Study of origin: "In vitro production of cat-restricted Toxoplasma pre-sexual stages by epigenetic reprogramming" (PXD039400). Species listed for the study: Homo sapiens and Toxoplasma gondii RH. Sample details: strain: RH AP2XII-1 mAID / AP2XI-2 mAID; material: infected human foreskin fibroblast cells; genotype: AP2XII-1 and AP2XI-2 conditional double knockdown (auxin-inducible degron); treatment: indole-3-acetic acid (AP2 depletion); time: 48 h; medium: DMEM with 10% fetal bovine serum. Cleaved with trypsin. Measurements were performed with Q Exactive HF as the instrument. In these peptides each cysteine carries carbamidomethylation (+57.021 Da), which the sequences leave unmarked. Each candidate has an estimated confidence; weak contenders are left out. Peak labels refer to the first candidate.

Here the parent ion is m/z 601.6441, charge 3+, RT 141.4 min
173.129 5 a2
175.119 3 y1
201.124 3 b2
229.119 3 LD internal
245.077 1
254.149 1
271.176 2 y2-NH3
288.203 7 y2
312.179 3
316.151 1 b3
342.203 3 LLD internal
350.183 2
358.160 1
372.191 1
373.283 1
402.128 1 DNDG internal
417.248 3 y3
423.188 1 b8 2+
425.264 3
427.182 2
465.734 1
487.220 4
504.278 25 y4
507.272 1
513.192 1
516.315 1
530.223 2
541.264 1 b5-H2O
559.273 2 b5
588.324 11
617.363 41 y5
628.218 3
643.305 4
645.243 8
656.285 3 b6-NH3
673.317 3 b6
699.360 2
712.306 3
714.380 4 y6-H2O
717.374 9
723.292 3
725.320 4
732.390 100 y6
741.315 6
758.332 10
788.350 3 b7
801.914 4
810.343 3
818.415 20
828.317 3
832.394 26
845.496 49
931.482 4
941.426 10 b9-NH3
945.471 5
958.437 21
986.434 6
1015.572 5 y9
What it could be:
1) TVDKDNDGLLDLSEIR 99%
Modifications: none
Formula: C75H127N21O30
Theoretical neutral mass: 1801.9058 Da
Error: +2.6 ppm
Share of listed intensity explained: 50%
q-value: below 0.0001
Protein's organism: Toxoplasma gondii
Neutral mass: 1801.910 Da
Stretches of unproven order: T1-V2, K4-D5